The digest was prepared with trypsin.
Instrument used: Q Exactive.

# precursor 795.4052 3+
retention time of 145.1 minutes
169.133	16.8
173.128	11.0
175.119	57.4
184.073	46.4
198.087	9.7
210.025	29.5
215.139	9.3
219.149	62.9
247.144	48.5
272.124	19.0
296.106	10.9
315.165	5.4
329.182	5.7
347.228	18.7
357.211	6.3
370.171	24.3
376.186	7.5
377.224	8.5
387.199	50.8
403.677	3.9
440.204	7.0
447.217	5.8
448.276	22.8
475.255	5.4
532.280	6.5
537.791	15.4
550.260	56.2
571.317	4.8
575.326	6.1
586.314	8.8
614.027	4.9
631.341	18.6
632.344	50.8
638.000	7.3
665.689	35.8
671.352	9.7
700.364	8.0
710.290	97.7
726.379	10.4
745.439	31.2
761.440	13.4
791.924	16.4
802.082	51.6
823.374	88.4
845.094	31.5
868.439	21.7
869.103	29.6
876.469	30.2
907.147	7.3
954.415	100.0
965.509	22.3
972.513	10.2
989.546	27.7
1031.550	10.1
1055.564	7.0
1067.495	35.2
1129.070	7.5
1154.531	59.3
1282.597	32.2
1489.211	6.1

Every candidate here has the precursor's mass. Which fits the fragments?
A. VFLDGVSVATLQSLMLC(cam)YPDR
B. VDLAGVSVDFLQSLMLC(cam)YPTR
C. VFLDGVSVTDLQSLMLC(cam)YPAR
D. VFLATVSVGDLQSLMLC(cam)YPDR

VFLDGVSVATLQSLMLC(cam)YPDR, candidate A.

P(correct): 0.99
Peak assignments: [(175.119, "y_1"), (215.139, "int TL"), (219.149, "a_2"), (247.144, "b_2"), (272.124, "int DGV"), (329.182, "int LQS"), (357.211, "int VSVA"), (370.171, "y_3-NH3"), (376.186, "int FLD"), (387.199, "y_3"), (403.677, "y_6-NH3++"), (475.255, "b_4"), (532.280, "b_5"), (550.260, "y_4"), (631.341, "b_6"), (700.364, "b_7-H2O"), (710.290, "y_5"), (823.374, "y_6"), (954.415, "y_7"), (1067.495, "y_8"), (1154.531, "y_9"), (1282.597, "y_10")]